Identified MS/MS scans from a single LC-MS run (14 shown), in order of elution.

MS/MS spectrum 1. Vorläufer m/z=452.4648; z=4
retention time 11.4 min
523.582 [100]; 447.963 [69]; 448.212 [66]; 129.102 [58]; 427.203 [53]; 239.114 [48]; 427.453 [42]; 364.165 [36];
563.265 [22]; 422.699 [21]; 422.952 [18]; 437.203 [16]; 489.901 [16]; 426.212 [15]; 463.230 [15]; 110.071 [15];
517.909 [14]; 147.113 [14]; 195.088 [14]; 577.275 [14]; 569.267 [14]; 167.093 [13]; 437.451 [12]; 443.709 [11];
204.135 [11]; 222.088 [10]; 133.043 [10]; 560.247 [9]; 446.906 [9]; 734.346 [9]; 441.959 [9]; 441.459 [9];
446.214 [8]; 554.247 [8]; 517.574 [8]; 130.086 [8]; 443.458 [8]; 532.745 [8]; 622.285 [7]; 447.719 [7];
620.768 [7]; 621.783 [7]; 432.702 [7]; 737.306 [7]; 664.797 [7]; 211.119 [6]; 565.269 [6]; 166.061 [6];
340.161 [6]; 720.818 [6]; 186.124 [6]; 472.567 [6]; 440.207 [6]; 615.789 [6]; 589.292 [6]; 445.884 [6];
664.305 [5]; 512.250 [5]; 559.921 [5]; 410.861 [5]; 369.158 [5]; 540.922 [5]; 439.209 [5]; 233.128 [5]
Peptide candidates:
1. THTGERPYKC(+57.02)NVC(+57.02)GK [confident, 99%]
Mods: carbamidomethylation on C10 and carbamidomethylation on C13 | Elemental formula: C74H119N25O24S2 | Order not shown by the fragments: G4-R6, P7-K9
Labelled peaks: 110.071: imm. H, 129.102: y1-H2O, 130.086: y1-NH3, 133.043: imm. C(cam), 147.113: y1, 186.124: y2-H2O, 204.135: y2, 211.119: a2, 239.114: b2, 340.161: b3, 364.165: y3, 369.158: y6(2+), 410.861: b10(3+), 427.203: y14(4+), 427.453: y14(4+) iso1, 447.963: prec-H2O(4+), 448.212: prec-NH3(4+), 463.230: y4, 489.901: y12(3+), 523.582: y13(3+), 554.247: b14(3+), 560.247: y5-NH3, 563.265: y9(2+), 569.267: y14(3+), 577.275: y5, 615.789: b10(2+), 734.346: y12(2+), 737.306: y6

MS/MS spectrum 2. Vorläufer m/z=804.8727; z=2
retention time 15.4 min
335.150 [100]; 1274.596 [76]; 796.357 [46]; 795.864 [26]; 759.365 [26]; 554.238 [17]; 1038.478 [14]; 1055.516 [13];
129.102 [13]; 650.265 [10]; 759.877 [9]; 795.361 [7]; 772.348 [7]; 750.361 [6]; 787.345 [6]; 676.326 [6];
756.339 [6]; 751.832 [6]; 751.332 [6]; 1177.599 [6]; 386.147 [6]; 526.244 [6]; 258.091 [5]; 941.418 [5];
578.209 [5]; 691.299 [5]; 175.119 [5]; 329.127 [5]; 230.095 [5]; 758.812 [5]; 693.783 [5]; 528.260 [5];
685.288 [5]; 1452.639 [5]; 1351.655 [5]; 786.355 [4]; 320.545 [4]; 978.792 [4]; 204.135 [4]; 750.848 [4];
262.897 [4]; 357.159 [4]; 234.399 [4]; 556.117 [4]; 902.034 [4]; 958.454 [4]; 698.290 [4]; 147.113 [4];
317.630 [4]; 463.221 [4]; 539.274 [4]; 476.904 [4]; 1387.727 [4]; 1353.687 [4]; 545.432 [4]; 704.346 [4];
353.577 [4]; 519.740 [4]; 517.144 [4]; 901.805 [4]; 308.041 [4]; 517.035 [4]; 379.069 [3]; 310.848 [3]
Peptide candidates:
1. PC(+57.02)AGPAPPPASRDC(+57.02)R [confident, 99%]
Mods: carbamidomethylation on C2 and carbamidomethylation on C14 | Elemental formula: C65H105N23O21S2 | Order not shown by the fragments: P5-A6, P8-D13
Labelled peaks: 175.119: y1, 230.095: a2, 258.091: b2, 329.127: b3, 335.150: y2, 386.147: b4, 519.740: y9-NH3(2+), 526.244: a6, 528.260: y9(2+), 554.238: b6, 676.326: y13(2+), 756.339: y14(2+), 795.864: prec-H2O(2+), 796.357: prec-NH3(2+), 941.418: y8-NH3, 958.454: y8, 1038.478: y9-NH3, 1055.516: y9, 1274.596: b13, 1351.655: y13

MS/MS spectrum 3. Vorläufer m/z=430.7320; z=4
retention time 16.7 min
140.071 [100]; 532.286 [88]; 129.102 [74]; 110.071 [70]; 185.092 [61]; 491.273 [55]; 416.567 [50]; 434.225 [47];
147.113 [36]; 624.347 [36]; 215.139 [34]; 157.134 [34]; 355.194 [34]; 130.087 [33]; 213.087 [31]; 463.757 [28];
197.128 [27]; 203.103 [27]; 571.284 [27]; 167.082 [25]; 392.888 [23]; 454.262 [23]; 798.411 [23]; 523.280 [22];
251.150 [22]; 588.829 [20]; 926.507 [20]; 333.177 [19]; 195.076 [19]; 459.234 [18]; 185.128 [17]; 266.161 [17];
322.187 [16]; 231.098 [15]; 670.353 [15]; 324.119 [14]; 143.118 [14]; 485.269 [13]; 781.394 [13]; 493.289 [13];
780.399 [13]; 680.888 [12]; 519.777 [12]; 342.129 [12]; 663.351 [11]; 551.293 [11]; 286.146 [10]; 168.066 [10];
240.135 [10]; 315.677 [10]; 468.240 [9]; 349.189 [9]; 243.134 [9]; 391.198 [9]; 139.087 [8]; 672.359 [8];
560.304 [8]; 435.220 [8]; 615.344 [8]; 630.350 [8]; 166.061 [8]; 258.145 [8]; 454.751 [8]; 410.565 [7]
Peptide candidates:
1. ETELALHKQVHTGEK [confident, 99%]
Mods: none | Elemental formula: C74H122N22O25 | Order not shown by the fragments: E1-T2, G13-E14
Labelled peaks: 110.071: imm. H, 129.102: y1-H2O, 130.087: y1-NH3, 147.113: y1, 157.134: int LA-CO, 185.128: int LA, 203.103: a2, 213.087: b2-H2O, 215.139: int EL-CO, 231.098: b2, 243.134: int EL, 251.150: int LH, 258.145: y2-H2O, 266.161: int HK, 286.146: y5(2+), 322.187: int ALH, 333.177: y3, 342.129: b3-H2O, 355.194: y9(3+), 391.198: y7-NH3(2+), 392.888: y10(3+), 416.567: y11(3+), 434.225: y4, 454.262: y12(3+), 454.751: y8-H2O(2+), 463.757: y8(2+), 493.289: int HKQV, 523.280: y9-H2O(2+), 532.286: y9(2+), 571.284: y5, 588.829: y10(2+), 615.344: y11-H2O(2+), 624.347: y11(2+), 670.353: y6, 680.888: y12(2+), 780.399: y7-H2O, 798.411: y7, 926.507: y8

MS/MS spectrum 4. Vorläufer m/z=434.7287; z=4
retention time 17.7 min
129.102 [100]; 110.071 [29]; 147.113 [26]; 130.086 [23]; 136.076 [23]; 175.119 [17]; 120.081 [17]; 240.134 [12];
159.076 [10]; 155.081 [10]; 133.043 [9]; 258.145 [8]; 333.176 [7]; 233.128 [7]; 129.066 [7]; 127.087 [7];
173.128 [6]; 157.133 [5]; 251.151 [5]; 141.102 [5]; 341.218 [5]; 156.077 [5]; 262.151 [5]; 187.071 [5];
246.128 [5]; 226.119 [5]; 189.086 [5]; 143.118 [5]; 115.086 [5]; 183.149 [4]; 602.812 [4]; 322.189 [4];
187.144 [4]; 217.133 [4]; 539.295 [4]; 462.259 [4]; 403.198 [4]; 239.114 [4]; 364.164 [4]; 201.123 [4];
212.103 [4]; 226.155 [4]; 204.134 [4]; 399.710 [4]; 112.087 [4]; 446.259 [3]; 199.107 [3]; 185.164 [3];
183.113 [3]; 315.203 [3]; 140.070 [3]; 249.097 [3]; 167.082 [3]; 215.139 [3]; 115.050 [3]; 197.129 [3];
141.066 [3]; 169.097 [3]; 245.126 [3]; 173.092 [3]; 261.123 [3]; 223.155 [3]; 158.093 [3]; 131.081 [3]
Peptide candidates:
1. NSC(+57.02)LALHQKTHIGEK [fairly confident, 90%]
Mods: carbamidomethylation on C3 | Elemental formula: C73H122N24O23S | Order not shown by the fragments: N1-L6, H7-H11, G13-E14
Labelled peaks: 110.071: imm. H, 129.102: y1-H2O, 130.086: y1-NH3, 133.043: imm. C(cam), 147.113: y1, 258.145: y2-H2O, 322.189: int ALH, 333.176: y3, 446.259: y4, 462.259: y8-NH3(2+), 539.295: y9(2+)

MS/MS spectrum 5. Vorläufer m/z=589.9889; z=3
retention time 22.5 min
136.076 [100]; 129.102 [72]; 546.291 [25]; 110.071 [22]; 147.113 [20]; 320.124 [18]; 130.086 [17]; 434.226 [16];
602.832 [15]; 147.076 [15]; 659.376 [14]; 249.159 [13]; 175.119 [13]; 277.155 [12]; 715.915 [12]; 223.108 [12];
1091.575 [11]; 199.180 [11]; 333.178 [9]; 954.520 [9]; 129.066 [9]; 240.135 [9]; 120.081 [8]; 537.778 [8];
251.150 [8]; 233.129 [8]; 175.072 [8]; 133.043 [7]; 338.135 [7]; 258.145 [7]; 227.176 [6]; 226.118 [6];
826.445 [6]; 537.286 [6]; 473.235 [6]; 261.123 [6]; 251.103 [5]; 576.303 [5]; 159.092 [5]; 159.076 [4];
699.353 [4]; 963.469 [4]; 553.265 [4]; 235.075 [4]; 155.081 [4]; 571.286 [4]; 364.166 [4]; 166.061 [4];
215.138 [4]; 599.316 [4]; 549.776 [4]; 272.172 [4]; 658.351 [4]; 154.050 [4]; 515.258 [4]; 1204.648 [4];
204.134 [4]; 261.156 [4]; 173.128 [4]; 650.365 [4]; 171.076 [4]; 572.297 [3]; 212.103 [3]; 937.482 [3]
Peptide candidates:
1. SSYLLIHQRVHTGEK [confident, 99%]
Mods: none | Elemental formula: C78H126N24O23 | Order not shown by the fragments: R9-V10, G13-E14
Labelled peaks: 110.071: imm. H, 129.102: y1-H2O, 130.086: y1-NH3, 136.076: imm. Y, 147.076: a2, 147.113: y1, 159.076: int TG, 175.072: b2, 199.180: int LL-CO, 223.108: int SY-CO, 227.176: int LL, 249.159: int YL-CO, 251.103: int SY, 251.150: int IH, 258.145: y2-H2O, 277.155: int YL, 320.124: b3-H2O, 333.178: y3, 338.135: b3, 434.226: y4, 537.286: y9-H2O(2+), 537.778: y9-NH3(2+), 546.291: y9(2+), 571.286: y5, 602.832: y10(2+), 650.365: y11-H2O(2+), 659.376: y11(2+), 715.915: y12(2+), 826.445: y7, 937.482: y8-NH3, 954.520: y8, 1091.575: y9, 1204.648: y10

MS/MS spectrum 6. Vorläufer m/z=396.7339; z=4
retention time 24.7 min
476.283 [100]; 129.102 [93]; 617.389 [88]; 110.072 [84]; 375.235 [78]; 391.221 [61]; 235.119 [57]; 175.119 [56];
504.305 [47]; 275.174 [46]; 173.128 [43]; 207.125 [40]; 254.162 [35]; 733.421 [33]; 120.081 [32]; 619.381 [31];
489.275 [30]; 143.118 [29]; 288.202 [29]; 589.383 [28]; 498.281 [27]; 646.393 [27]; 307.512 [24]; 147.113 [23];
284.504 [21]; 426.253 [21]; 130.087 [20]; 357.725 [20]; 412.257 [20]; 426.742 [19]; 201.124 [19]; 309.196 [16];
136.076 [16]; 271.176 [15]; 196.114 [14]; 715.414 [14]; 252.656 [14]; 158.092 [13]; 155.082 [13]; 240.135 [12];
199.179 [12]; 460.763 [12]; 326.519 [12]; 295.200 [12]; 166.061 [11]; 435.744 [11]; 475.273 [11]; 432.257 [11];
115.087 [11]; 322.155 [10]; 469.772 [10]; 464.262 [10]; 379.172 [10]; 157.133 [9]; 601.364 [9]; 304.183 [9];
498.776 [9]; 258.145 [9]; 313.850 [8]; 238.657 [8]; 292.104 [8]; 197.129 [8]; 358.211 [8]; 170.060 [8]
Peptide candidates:
1. PRHLLPHSGITSLR [confident, 99%]
Mods: none | Elemental formula: C70H118N24O18 | Order not shown by the fragments: P1-R2
Labelled peaks: 110.072: imm. H, 158.092: y1-NH3, 173.128: int SL-CO, 175.119: y1, 196.114: b3(2+), 201.124: int SL, 207.125: int PH-CO, 235.119: int PH, 240.135: int SGI-H2O, 252.656: b4(2+), 254.162: b2, 258.145: int SGI, 271.176: y2-NH3, 284.504: b7(3+), 288.202: y2, 309.196: b5(2+), 357.725: b6(2+), 358.211: y3-NH3, 375.235: y3, 379.172: int PHSG, 391.221: b3, 426.253: b7(2+), 426.742: y8-H2O(2+), 435.744: y8(2+), 460.763: b8-H2O(2+), 469.772: b8(2+), 476.283: y4, 489.275: b9-H2O(2+), 498.281: b9(2+), 504.305: b4, 617.389: b5, 646.393: y6, 715.414: y7-H2O, 733.421: y7

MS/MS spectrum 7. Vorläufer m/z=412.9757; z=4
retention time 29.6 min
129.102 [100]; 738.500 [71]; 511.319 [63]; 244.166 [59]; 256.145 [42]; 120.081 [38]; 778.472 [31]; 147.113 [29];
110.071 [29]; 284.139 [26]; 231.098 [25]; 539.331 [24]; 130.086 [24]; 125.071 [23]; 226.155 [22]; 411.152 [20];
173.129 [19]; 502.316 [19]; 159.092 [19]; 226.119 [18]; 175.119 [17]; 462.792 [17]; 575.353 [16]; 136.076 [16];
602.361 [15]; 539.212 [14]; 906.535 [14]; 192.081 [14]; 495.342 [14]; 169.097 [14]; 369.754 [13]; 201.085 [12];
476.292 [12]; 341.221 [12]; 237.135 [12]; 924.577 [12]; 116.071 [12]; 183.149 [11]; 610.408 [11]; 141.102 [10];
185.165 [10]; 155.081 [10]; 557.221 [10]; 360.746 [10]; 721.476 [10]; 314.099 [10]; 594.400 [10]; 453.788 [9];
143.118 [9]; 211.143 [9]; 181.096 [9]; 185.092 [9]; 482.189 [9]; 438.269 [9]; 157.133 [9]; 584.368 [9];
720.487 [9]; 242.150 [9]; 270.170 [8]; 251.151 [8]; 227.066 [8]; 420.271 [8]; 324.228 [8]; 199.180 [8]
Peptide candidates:
1. EDSPAGAPWPRLKPK [confident, 99%]
Mods: none | Elemental formula: C75H117N21O21 | Order not shown by the fragments: E1-A5, P10-K13
Labelled peaks: 129.102: y1-H2O, 130.086: y1-NH3, 147.113: y1, 159.092: imm. W, 226.119: int PAG, 226.155: y2-H2O, 227.066: b2-H2O, 244.166: y2, 314.099: b3-H2O, 369.754: y6(2+), 411.152: b4-H2O, 462.792: y7(2+), 482.189: b5-H2O, 495.342: int PRLK, 511.319: y8(2+), 539.212: b6-H2O, 557.221: b6, 575.353: y10(2+), 721.476: y6-NH3, 738.500: y6, 778.472: int PWPRLK, 924.577: y7

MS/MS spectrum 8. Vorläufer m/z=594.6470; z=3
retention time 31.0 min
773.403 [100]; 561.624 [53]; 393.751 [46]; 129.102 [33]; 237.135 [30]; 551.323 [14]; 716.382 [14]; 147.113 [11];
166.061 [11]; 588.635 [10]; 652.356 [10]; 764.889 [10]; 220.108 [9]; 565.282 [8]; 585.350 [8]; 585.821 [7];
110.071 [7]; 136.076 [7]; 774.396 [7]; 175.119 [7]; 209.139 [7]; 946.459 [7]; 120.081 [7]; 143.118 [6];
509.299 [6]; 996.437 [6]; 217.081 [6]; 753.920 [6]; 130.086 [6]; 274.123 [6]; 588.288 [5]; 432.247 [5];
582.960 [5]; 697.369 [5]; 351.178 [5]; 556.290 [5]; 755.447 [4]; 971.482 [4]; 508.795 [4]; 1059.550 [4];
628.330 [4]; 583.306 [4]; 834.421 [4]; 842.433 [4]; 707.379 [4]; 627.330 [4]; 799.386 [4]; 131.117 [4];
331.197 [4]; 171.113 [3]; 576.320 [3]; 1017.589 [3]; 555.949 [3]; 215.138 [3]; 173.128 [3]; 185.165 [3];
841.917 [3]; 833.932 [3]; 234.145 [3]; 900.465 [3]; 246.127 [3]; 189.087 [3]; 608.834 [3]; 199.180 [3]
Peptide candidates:
1. VHNQSDSLDLRQLTR [confident, 99%]
Mods: none | Elemental formula: C73H124N26O26 | Order not shown by the fragments: S7-D9, L10-T14
Labelled peaks: 110.071: imm. H, 175.119: y1, 209.139: a2, 215.138: int LT, 237.135: b2, 351.178: b3, 393.751: y6(2+), 551.323: y9(2+), 561.624: y14(3+), 608.834: y10(2+), 652.356: y11(2+), 707.379: y12-H2O(2+), 716.382: y12(2+), 764.889: y13-NH3(2+), 773.403: y13(2+), 996.437: b9

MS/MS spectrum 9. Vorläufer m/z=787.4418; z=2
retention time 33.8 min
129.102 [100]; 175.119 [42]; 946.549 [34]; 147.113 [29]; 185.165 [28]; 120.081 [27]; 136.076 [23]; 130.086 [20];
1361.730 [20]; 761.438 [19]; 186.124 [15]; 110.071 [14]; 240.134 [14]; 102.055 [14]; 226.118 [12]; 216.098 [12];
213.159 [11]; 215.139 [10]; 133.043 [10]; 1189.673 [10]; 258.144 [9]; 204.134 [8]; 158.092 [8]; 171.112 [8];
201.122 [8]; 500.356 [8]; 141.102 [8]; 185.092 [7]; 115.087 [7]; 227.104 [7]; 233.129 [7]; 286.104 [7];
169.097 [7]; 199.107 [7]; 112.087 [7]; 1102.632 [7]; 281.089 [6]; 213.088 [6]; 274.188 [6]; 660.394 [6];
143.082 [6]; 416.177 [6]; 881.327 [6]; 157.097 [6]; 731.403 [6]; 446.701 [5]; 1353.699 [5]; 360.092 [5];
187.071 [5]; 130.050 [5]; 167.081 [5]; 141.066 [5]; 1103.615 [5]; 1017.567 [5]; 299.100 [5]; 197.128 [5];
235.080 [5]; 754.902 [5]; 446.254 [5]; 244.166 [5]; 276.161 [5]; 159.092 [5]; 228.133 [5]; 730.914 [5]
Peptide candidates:
1. LVGDSGVGKTC(+57.02)LLVR [confident, 99%]
Mods: carbamidomethylation on C11 | Elemental formula: C67H120N20O21S | Order not shown by the fragments: L1-V2, G3-D4, G6-V7, G8-K9
Labelled peaks: 112.087: imm. R-NH3, 133.043: imm. C(cam), 158.092: y1-NH3, 175.119: y1, 185.165: a2, 213.159: b2, 274.188: y2, 500.356: y4, 660.394: y5, 761.438: y6, 946.549: y8, 1102.632: y10, 1189.673: y11, 1361.730: y13

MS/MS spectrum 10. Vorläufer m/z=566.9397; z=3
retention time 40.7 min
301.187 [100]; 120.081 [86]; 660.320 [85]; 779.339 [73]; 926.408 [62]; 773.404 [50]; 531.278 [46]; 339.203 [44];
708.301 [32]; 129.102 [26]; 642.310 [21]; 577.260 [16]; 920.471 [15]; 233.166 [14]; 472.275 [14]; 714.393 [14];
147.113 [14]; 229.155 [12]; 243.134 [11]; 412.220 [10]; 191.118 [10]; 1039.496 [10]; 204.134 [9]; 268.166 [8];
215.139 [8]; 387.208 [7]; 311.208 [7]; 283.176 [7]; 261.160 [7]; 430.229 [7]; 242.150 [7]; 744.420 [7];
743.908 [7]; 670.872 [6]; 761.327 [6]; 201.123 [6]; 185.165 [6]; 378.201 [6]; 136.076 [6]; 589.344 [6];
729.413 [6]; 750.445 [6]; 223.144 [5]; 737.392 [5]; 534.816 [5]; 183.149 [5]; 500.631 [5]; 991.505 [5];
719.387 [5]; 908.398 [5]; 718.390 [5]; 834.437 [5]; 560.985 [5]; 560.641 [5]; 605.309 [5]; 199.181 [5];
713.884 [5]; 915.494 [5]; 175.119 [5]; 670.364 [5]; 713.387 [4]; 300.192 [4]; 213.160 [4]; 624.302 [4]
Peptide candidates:
1. KDFEGMAFLETEPGK [confident, 99%]
Mods: none | Elemental formula: C76H115N17O25S | Order not shown by the fragments: K1-G5
Labelled peaks: 120.081: imm. F, 129.102: y1-H2O, 147.113: y1, 204.134: y2, 215.139: int LE-CO, 233.166: int FL-CO, 243.134: int LE, 261.160: int FL, 283.176: y3-H2O, 301.187: y3, 378.201: y7-H2O(2+), 387.208: y7(2+), 412.220: y4-H2O, 430.229: y4, 531.278: y5, 577.260: b5, 642.310: y6-H2O, 660.320: y6, 708.301: b6, 761.327: b7-H2O, 773.404: y7, 779.339: b7, 908.398: b8-H2O, 920.471: y8, 926.408: b8, 991.505: y9, 1039.496: b9

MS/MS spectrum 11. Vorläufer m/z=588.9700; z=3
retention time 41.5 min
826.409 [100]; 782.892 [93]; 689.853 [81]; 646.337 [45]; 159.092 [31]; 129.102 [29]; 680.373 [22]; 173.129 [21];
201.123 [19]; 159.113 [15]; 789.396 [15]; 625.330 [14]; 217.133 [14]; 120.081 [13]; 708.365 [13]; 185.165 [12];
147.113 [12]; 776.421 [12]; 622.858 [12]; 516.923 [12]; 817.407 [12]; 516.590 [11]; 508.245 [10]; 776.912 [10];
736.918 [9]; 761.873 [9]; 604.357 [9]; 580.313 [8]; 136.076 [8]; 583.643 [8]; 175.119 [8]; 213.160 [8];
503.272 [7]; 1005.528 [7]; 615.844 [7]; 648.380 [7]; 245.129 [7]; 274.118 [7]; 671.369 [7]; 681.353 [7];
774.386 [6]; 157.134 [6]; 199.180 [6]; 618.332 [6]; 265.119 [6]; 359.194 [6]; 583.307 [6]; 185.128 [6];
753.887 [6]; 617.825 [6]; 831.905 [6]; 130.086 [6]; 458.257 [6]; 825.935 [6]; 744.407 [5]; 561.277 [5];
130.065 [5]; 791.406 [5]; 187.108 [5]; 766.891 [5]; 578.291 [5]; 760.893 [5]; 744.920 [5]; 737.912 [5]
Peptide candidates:
1. ISWSGSNIRWGQAFR [fairly confident, 90%]
Mods: none | Elemental formula: C80H117N25O21 | Order not shown by the fragments: S6-F14
Labelled peaks: 120.081: imm. F, 159.092: imm. W, 173.129: a2, 175.119: y1, 201.123: b2, 274.118: int SW, 503.272: y4-H2O, 561.277: y5-NH3, 617.825: y10(2+), 618.332: y10(2+) iso1, 646.337: y11(2+), 689.853: y12(2+), 774.386: y13-NH3(2+), 782.892: y13(2+), 817.407: y14-H2O(2+), 826.409: y14(2+)

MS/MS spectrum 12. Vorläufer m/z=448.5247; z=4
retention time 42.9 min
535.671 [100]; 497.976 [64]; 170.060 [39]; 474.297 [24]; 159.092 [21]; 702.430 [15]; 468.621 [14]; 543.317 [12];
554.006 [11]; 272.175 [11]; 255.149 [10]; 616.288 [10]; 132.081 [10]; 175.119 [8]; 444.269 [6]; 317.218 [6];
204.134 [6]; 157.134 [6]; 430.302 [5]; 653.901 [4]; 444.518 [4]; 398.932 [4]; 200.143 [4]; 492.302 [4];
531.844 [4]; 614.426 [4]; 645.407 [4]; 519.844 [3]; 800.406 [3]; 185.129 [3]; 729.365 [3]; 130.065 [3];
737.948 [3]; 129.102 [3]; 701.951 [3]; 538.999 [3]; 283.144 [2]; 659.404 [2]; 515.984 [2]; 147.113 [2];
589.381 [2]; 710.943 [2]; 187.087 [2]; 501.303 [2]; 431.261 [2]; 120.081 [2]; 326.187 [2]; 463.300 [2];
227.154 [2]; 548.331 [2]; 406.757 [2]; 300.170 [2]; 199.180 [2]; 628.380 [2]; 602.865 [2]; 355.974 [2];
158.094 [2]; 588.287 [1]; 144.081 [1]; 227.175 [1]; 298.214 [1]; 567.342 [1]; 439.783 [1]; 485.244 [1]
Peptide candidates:
1. WLAPERLLLRPASIR [confident, 99%]
Mods: none | Elemental formula: C83H139N25O19 | Order not shown by the fragments: P4-E5, L9-I14
Labelled peaks: 157.134: int LA-CO, 158.094: y1-NH3, 159.092: imm. W, 175.119: y1, 185.129: int LA, 199.180: int LL-CO, 227.175: int LL, 272.175: a2, 300.170: b2, 355.974: y12(4+), 398.932: y10(3+), 406.757: y7(2+), 444.269: prec-NH3(4+), 444.518: prec-NH3(4+) iso1, 463.300: y8(2+), 474.297: y12(3+), 497.976: y13(3+), 519.844: y9(2+), 535.671: y14(3+), 589.381: y10-NH3(2+), 653.901: y11-NH3(2+), 702.430: y12-NH3(2+), 710.943: y12(2+), 737.948: y13-NH3(2+)

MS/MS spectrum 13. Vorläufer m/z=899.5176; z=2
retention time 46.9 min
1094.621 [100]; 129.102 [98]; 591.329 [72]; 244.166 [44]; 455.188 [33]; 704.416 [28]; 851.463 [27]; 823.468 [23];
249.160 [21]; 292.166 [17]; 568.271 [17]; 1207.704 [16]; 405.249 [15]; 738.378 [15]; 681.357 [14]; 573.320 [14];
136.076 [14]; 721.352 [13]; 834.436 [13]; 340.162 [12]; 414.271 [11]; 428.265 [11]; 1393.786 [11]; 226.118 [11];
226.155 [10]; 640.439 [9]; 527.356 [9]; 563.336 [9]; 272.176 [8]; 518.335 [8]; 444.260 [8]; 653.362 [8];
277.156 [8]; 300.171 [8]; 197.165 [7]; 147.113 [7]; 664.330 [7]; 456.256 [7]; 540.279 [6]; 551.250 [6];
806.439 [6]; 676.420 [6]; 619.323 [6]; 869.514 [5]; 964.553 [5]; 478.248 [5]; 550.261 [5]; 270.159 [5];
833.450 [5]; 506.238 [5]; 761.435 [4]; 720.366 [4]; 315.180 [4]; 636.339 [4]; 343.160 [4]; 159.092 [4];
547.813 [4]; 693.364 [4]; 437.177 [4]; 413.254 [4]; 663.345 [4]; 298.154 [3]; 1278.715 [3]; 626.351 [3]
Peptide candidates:
1. LYKWIPQNDLLGLPK [confident, 99%]
Mods: none | Elemental formula: C87H136N20O21 | Order not shown by the fragments: L1-Y2, P6-Q7, N8-D9, G12-L13
Labelled peaks: 129.102: y1-H2O, 136.076: imm. Y, 147.113: y1, 159.092: imm. W, 226.118: int PQ, 226.155: y2-H2O, 244.166: y2, 249.160: a2, 272.176: int WI-CO, 277.156: b2, 292.166: int YK, 300.171: int WI, 315.180: int KW, 340.162: int PQN, 343.160: int NDL, 405.249: b3, 414.271: y4, 428.265: int KWI, 455.188: int PQND, 456.256: b7-H2O(2+), 478.248: int YKW, 527.356: y5, 547.813: y10(2+), 563.336: a4, 568.271: int PQNDL, 573.320: b4-H2O, 591.329: b4, 636.339: b10(2+), 640.439: y6, 676.420: a5, 681.357: int PQNDLL, 704.416: b5, 869.514: y8, 1094.621: y10, 1207.704: y11, 1393.786: y12

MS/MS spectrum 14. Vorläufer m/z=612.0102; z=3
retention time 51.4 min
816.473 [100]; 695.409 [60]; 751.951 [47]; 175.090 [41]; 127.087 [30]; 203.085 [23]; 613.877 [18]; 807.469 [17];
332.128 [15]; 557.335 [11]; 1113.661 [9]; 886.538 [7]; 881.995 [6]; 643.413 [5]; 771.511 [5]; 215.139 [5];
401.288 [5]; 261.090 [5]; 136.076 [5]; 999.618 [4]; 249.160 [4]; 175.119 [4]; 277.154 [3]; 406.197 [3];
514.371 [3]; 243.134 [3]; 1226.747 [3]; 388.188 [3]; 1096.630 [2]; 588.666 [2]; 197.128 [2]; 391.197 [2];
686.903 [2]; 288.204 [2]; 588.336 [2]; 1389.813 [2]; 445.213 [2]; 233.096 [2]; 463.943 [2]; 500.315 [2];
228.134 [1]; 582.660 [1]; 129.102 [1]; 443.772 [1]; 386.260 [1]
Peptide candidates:
1. AMEIYLNLDKEILLR [confident, 99%]
Mods: none | Elemental formula: C83H140N20O24S | Order not shown by the fragments: none
Labelled peaks: 136.076: imm. Y, 175.090: a2, 175.119: y1, 203.085: b2, 215.139: int EI-CO, 228.134: int LN, 233.096: int ME-CO, 243.134: int EI, 249.160: int IY-CO, 261.090: int ME, 277.154: int IY, 288.204: y2, 332.128: b3, 386.260: y6(2+), 388.188: int EIY-H2O, 391.197: int YLN, 401.288: y3, 406.197: int EIY, 443.772: y7(2+), 445.213: b4, 500.315: y8(2+), 514.371: y4, 557.335: y9(2+), 613.877: y10(2+), 643.413: y5, 686.903: y11-NH3(2+), 695.409: y11(2+), 751.951: y12(2+), 771.511: y6, 807.469: y13-H2O(2+), 816.473: y13(2+), 881.995: y14(2+), 886.538: y7, 999.618: y8, 1096.630: y9-NH3, 1113.661: y9, 1226.747: y10, 1389.813: y11

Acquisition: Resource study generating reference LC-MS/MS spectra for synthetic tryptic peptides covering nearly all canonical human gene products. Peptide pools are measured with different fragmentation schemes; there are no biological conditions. Conditions of this sample: run type: standard. Frag. method: HCD. The peptides are synthetic standards.